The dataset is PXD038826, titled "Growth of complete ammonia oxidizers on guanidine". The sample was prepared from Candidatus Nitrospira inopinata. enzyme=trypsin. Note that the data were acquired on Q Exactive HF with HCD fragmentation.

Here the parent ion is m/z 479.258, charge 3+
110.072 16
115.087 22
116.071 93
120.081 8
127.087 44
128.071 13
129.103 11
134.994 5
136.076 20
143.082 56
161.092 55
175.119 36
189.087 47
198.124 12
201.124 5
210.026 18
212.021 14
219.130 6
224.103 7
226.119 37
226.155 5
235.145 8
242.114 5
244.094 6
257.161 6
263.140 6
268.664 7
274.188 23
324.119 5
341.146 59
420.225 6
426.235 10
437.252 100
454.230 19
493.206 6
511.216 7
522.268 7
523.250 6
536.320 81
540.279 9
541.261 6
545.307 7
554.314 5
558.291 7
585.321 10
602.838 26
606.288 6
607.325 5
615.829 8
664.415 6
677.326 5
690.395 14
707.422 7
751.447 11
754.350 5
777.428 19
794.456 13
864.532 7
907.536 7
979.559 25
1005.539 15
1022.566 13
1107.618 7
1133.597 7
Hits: no confident match
Observed mass: 1434.752 Da